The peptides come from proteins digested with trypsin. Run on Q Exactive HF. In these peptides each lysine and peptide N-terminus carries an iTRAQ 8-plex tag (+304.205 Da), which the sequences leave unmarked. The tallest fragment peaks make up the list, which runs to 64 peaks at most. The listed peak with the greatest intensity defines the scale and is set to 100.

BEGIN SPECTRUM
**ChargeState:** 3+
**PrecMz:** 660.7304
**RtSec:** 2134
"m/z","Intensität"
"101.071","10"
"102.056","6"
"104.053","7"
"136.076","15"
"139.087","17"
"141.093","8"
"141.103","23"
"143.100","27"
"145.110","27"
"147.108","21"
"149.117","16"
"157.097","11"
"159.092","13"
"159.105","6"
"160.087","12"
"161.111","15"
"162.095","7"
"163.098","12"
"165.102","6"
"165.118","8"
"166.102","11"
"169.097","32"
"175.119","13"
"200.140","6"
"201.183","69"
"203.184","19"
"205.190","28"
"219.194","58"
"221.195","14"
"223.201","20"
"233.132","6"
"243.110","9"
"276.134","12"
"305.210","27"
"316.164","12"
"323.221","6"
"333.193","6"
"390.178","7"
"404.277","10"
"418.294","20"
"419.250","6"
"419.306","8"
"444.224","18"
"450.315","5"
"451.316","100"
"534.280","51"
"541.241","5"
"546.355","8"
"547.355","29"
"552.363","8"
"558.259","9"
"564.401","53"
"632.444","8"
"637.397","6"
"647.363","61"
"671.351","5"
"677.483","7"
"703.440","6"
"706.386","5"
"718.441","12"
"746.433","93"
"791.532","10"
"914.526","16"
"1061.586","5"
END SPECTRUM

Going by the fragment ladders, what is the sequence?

The precursor is at m/z 660.7304, its charge is 3+, and its neutral mass is 1979.169 Da.

y ions: C-terminus first, starting mass water plus a proton (19.018):
y1 451.316: +432.298 = K(+304.21)
y2 564.401: +113.085 = L/I
y3 677.483: +113.082 = L/I
y4 791.532: +114.049 = N
Last y ion to whole peptide (MH+): 1188.64 = a gap, not read here

Start at 1.007 (a proton) and follow the b series from the N-terminus:
b1 419.250: +418.243 = N with the terminal +304.21
b2 534.280: +115.030 = D
b3 647.363: +113.083 = L/I
b4 746.433: +99.070 = V
b6 914.526: +168.093 = a gap (could be A + P, in either order)
b7 1061.586: +147.060 = F

b 1061.586 plus y 791.532 differs from the neutral mass plus two protons by 128.07 = Q

These singly charged ions give only part of the sequence: NDLV<gap 168.093>FQNLLK. L is written for L/I.

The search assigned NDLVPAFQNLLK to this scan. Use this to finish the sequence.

168.093: PA, 168.090 by calculation
Peptide mass: 1979.167 Da (calculated).

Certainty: firm
Marked peaks: 101.07 -> immonium Q | 305.21 -> cleaved tag | 316.16 -> internal PAF | 390.18 -> internal FQN | 419.25 -> b1 | 444.22 -> internal PAFQ | 451.32 -> y1 | 534.28 -> b2 | 564.40 -> y2 | 647.36 -> b3 | 671.35 -> internal PAFQNL | 677.48 -> y3 | 718.44 -> a4 | 746.43 -> b4 | 791.53 -> y4 | 914.53 -> b6 | 1061.59 -> b7